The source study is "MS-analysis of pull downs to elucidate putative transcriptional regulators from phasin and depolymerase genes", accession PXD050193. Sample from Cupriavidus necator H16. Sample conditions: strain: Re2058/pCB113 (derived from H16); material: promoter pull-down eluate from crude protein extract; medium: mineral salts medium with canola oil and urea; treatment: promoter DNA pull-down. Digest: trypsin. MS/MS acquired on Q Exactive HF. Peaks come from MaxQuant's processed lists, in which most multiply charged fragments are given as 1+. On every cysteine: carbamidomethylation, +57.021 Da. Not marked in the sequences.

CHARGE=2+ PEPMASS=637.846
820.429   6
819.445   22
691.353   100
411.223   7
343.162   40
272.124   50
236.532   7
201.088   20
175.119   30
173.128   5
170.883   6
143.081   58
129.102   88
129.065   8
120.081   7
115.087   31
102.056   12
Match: AAEALKPANSFR, 99%
Formula: C56H91N17O17
Theoretical neutral mass: 1273.6779 Da
Intensity explained: 74%
Backbone bonds with an ion: 6 of 11
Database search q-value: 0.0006
Organism: Cupriavidus necator
Residues the ladder does not order: P7-F11
Annotated peaks: 102.056 is immonium E; 115.087 is a(2)+; 120.081 is immonium F; 143.081 is b(2)+; 175.119 is y(1)+; 201.088 is AE internal; 272.124 is b(3)+; 343.162 is b(4)+; 691.353 is y(6)+; 819.445 is y(7)+